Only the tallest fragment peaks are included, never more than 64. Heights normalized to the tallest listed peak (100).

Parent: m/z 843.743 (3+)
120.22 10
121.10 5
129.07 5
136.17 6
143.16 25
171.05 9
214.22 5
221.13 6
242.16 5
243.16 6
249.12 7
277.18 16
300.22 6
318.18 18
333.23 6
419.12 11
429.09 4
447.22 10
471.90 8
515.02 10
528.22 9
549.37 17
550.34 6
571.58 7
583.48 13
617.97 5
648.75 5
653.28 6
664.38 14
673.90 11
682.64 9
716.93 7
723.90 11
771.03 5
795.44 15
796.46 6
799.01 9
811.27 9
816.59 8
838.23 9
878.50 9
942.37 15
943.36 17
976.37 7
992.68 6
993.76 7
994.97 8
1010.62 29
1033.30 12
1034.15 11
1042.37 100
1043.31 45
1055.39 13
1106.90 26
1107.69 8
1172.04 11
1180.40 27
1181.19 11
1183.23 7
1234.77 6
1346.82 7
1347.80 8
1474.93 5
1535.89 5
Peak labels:
120.22,imm. F
143.16,a2
171.05,b2
214.22,y2-H2O
300.22,b3-H2O
318.18,b3
333.23,y3
429.09,b4-H2O
447.22,b4
471.90,y8++
528.22,y9++
549.37,y5
550.34,y5 isotope
648.75,y11++
664.38,y6
673.90,b12++
795.44,y7
796.46,y7 isotope
942.37,y8
993.76,y17++
1042.37,y18++
1055.39,y9
1106.90,y19++
1180.40,y20++
1346.82,b12
1474.93,b13
Peptide matches:
- GIFEPFGRIESIQLM(+15.99)MDSETGR | 65%
- GIFEPFGRIESIQLMM(+15.99)DSETGR | 35%
The fragments leave the site open.
Protein's organism: Mus musculus | Neutral mass: 2528.207 Da

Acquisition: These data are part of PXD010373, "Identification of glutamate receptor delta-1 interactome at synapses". Sample species: Mus musculus. Sample conditions: strain: Swiss; material: brain synaptic membrane fraction; time: postnatal day 15; extract: immunoprecipitation, on-bead tryptic digest. Enzyme used for proteolysis: trypsin. Fragmentation by HCD; spectra measured on Orbitrap Fusion Lumos. Expect fragment mass errors of up to 0.5 m/z.